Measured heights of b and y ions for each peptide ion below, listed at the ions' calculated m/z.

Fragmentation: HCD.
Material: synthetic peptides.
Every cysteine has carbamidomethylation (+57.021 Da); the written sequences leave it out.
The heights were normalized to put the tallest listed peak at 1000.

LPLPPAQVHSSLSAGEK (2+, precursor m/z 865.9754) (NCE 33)
147.113 : 46 "y1"
211.144 : 208 "b2"
324.228 : 42 "b3"
333.177 : 48 "y3"
404.214 : 30 "y4"
421.281 : 28 "b4"
491.246 : 43 "y5"
607.312 : 19 "y12²⁺"
655.839 : 124 "y13²⁺"
691.362 : 19 "y7"
704.365 : 1000 "y14²⁺"
760.907 : 15 "y15²⁺"
778.394 : 58 "y8"
809.433 : 23 "y16²⁺"
915.453 : 80 "y9"
1014.521 : 41 "y10"
1142.580 : 21 "y11"
1213.617 : 36 "y12"
1240.705 : 9 "b12"
1310.670 : 149 "y13"
1407.723 : 220 "y14"
1520.807 : 64 "y15"

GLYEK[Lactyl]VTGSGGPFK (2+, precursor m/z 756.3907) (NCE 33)
147.113 : 252 "y1"
171.113 : 133 "b2"
334.176 : 90 "b3"
391.234 : 106 "y3"
448.255 : 108 "y4"
463.219 : 78 "b4"
505.277 : 156 "y5"
592.309 : 143 "y6"
649.330 : 359 "y7"
663.335 : 73 "b5"
750.378 : 1000 "y8"
849.446 : 632 "y9"
1049.563 : 420 "y10"
1178.605 : 247 "y11"
1341.668 : 134 "y12"

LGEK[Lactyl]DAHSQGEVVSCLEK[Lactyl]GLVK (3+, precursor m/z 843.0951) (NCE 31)
147.113 : 1000 "y1"
171.113 : 97 "b2"
246.181 : 218 "y2"
300.155 : 197 "b3"
359.265 : 14 "y3"
416.287 : 176 "y4"
500.271 : 107 "b4"
548.257 : 210 "b10²⁺"
612.778 : 801 "b11²⁺"
615.298 : 66 "b5"
616.403 : 189 "y5"
662.312 : 376 "b12²⁺"
711.847 : 117 "b13²⁺"
745.445 : 281 "y6"
858.529 : 87 "y7"
910.427 : 59 "b8"
1014.507 : 116 "y18²⁺"
1095.506 : 8 "b10"
1105.592 : 22 "y9"
1114.565 : 22 "y19²⁺"
1224.549 : 268 "b11"
1303.729 : 16 "y11"
1323.618 : 160 "b12"
1422.686 : 66 "b13"
1509.718 : 69 "b14"
1617.852 : 26 "y14"

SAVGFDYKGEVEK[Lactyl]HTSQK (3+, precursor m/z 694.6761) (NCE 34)
147.113 : 200 "y1"
159.076 : 818 "b2"
181.605 : 137 "y3²⁺"
258.145 : 307 "b3"
275.171 : 114 "y2"
300.659 : 68 "y5²⁺"
315.166 : 142 "b4"
362.203 : 235 "y3"
400.717 : 70 "y6²⁺"
463.251 : 323 "y4"
600.310 : 384 "y5"
607.804 : 132 "y10²⁺"
671.852 : 270 "y11²⁺"
740.325 : 49 "b7"
753.383 : 463 "y12²⁺"
800.426 : 265 "y6"
810.897 : 220 "y13²⁺"
884.431 : 154 "y14²⁺"
904.429 : 244 "b16²⁺"
912.942 : 1000 "y15²⁺"
925.441 : 45 "b9"
929.469 : 317 "y7"
962.476 : 392 "y16²⁺"
1028.537 : 203 "y8"
1157.580 : 72 "y9"
1214.601 : 887 "y10"
1342.696 : 170 "y11"
1505.759 : 54 "y12"

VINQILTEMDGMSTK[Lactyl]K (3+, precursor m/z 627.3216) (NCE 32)
147.113 : 233 "y1"
213.160 : 401 "b2"
268.158 : 45 "y4²⁺"
327.203 : 158 "b3"
333.678 : 12 "y5²⁺"
347.229 : 405 "y2"
419.702 : 16 "y7²⁺"
448.277 : 299 "y3"
455.261 : 555 "b4"
485.223 : 31 "y8²⁺"
535.309 : 1000 "y4"
549.744 : 15 "y9²⁺"
568.345 : 504 "b5"
656.810 : 4 "y11²⁺"
666.349 : 223 "y5"
681.429 : 134 "b6"
723.371 : 796 "y6"
782.477 : 61 "b7"
838.398 : 816 "y7"
911.520 : 40 "b8"
969.438 : 358 "y8"
1042.560 : 1 "b9"
1098.481 : 114 "y9"
1199.528 : 137 "y10"
1214.609 : 18 "b11"
1312.612 : 12 "y11"
1345.649 : 1 "b12"
1425.696 : 18 "y12"

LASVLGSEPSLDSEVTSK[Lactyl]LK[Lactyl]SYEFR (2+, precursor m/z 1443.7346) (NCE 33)
175.119 : 378 "y1"
185.128 : 403 "b2"
272.160 : 470 "b3"
322.187 : 481 "y2"
371.229 : 472 "b4"
451.230 : 312 "y3"
484.313 : 150 "b5"
614.293 : 308 "y4"
701.325 : 1000 "y5"
901.441 : 918 "y6"
1014.525 : 742 "y7"
1065.534 : 83 "y17²⁺"
1214.642 : 321 "y8"
1301.674 : 592 "y9"
1402.721 : 758 "y10"
1501.790 : 455 "y11"
1630.832 : 173 "y12"
1717.864 : 578 "y13"
1832.891 : 284 "y14"

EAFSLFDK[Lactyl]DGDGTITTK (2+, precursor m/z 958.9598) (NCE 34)
147.113 : 332 "y1"
201.087 : 1000 "b2"
248.160 : 438 "y2"
348.155 : 362 "b3"
349.208 : 987 "y3"
435.187 : 176 "b4"
462.292 : 388 "y4"
548.271 : 76 "b5"
563.340 : 87 "y5"
620.361 : 892 "y6"
735.388 : 106 "y7"
792.410 : 773 "y8"
907.437 : 738 "y9"
1107.553 : 633 "y10"
1222.580 : 777 "y11"
1369.648 : 895 "y12"
1482.732 : 271 "y13"
1569.764 : 212 "y14"

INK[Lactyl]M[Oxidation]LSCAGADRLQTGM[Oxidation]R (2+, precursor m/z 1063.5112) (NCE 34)
175.119 : 608 "y1"
228.134 : 244 "b2"
480.223 : 677 "y4"
608.282 : 1000 "y5"
721.366 : 357 "y6"

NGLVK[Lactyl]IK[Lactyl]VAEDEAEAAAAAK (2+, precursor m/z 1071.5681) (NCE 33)
147.113 : 62 "y1"
172.072 : 204 "b2"
218.150 : 60 "y2"
285.156 : 1000 "b3"
289.187 : 103 "y3"
360.224 : 191 "y4"
384.224 : 227 "b4"
431.261 : 149 "y5"
502.298 : 205 "y6"
584.340 : 236 "b5"
631.341 : 114 "y7"
697.424 : 82 "b6"
702.378 : 112 "y8"
831.421 : 83 "y9"
897.540 : 43 "b7"
927.478 : 259 "b17²⁺"
946.448 : 96 "y10"
1075.490 : 217 "y11"
1146.527 : 484 "y12"
1245.596 : 330 "y13"
1445.712 : 394 "y14"
1558.796 : 190 "y15"
1758.912 : 79 "y16"

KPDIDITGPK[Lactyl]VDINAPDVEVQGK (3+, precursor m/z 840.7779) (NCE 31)
147.113 : 32 "y1"
204.134 : 13 "y2"
216.134 : 5 "y4²⁺"
226.155 : 9 "b2"
285.150 : 18 "b5²⁺"
332.193 : 16 "y3"
341.182 : 11 "b3"
431.261 : 19 "y4"
436.230 : 49 "y8²⁺"
454.266 : 17 "b4"
471.748 : 6 "y9²⁺"
560.304 : 21 "y5"
569.293 : 61 "b5"
618.845 : 3 "b11²⁺"
642.825 : 11 "y12²⁺"
659.372 : 22 "y6"
676.359 : 31 "b12²⁺"
682.377 : 24 "b6"
732.901 : 13 "b13²⁺"
774.399 : 20 "y7"
783.425 : 54 "b7"
825.441 : 17 "b15²⁺"
840.446 : 1000 "b8"
871.452 : 119 "y8"
931.481 : 12 "b17²⁺"
937.499 : 7 "b9"
942.489 : 31 "y9"
1045.536 : 3 "b19²⁺"
1056.532 : 39 "y10"
1137.615 : 13 "b10"
1169.616 : 11 "y11"
1187.610 : 3 "b22²⁺"
1236.683 : 18 "b11"
1284.643 : 22 "y12"
1351.710 : 14 "b12"
1383.711 : 5 "y13"
1464.794 : 1 "b13"

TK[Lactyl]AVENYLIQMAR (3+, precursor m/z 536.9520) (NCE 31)
175.119 : 204 "y1"
187.108 : 30 "b3²⁺"
246.156 : 84 "y2"
301.163 : 34 "b5²⁺"
302.171 : 113 "b2"
309.673 : 37 "y5²⁺"
366.215 : 12 "y6²⁺"
373.208 : 211 "b3"
377.197 : 212 "y3"
439.716 : 20 "b7²⁺"
472.277 : 164 "b4"
496.258 : 2 "b8²⁺"
505.255 : 661 "y4"
552.800 : 4 "b9²⁺"
569.290 : 4 "y9²⁺"
601.319 : 111 "b5"
616.830 : 3 "b10²⁺"
618.339 : 1000 "y5"
654.342 : 1 "y11²⁺"
715.362 : 236 "b6"
731.423 : 279 "y6"
878.425 : 195 "b7"
894.487 : 34 "y7"
991.509 : 34 "b8"
1008.530 : 2 "y8"
1104.594 : 4 "b9"
1137.572 : 6 "y9"

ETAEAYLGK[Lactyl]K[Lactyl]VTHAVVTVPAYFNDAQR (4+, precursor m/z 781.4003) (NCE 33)
175.119 : 176 "y1"
231.098 : 33 "b2"
302.135 : 40 "b3"
303.178 : 24 "y2"
374.215 : 196 "y3"
375.680 : 21 "y6²⁺"
431.177 : 53 "b4"
457.212 : 25 "y7²⁺"
489.242 : 108 "y4"
502.214 : 66 "b5"
541.257 : 414 "y9²⁺"
603.284 : 340 "y5"
665.278 : 79 "b6"
750.353 : 469 "y6"
763.406 : 18 "y19³⁺"
778.362 : 60 "b7"
782.413 : 90 "y20³⁺"
786.899 : 45 "b13²⁺"
822.417 : 93 "b14²⁺"
871.952 : 56 "b15²⁺"
913.416 : 500 "y7"
984.453 : 324 "y8"
1035.499 : 43 "b9"
1081.506 : 1000 "y9"
1235.615 : 26 "b10"
1643.828 : 34 "b14"
1742.896 : 23 "b15"

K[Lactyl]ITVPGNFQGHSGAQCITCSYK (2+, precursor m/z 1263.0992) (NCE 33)
147.113 : 67 "y1"
310.176 : 82 "y2"
314.207 : 630 "b2"
397.208 : 166 "y3"
415.255 : 1000 "b3"
514.324 : 88 "b4"
929.404 : 65 "y16²⁺"
1468.631 : 83 "y13"